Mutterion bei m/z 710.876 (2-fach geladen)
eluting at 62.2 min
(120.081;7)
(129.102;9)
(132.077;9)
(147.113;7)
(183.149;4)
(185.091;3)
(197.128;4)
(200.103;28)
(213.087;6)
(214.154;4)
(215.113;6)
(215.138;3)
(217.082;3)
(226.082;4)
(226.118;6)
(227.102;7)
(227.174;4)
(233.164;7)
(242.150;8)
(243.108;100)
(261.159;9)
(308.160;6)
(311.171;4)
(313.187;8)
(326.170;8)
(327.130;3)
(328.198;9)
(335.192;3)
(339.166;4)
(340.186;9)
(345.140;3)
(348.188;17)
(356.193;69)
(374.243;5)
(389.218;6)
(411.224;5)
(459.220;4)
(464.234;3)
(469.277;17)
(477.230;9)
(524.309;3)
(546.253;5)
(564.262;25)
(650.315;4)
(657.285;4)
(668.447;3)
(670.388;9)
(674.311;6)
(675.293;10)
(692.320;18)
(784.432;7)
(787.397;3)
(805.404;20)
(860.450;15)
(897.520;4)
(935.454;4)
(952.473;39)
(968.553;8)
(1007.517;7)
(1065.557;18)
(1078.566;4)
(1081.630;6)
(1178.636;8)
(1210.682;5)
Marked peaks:
- y1, 147.11
- y2, 261.16
- y3, 348.19
- y4, 477.23
- y5, 564.26
- y6, 692.32
- y7, 805.40
- y8, 952.47
- y9, 1065.56
- y10, 1178.64
- b2, 243.11
- b3, 356.19
- b4, 469.28
- y1-H2O, 129.10
- y4-H2O, 459.22
- y5-H2O, 546.25
- y6-H2O, 674.31
- y6-NH3, 675.29
- y7-H2O, 787.40
- y8-NH3, 935.45
- b2-NH3, 226.08
- b3-NH3, 339.17
- a2, 215.11
- a3, 328.20
- internal QL-CO, 214.15
- internal SE, 217.08
- internal LL, 227.17
- internal QL, 242.15
- internal QSE-H2O, 327.13
- internal QSE, 345.14
- internal LLF, 374.24
- internal FLQ, 389.22
- immonium F, 120.08
ID: [+43.0058]-AQLLFLQSESNK
Confidence: secure
Close rivals: -
Mods: carbamylation on the N-terminus; Matched intensity: 70%; Bonds covered: 10 of 11; Taxon: Homo sapiens; Observed mass: 1419.737 Da

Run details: Sample: Homo sapiens. Fragmentation technique: HCD.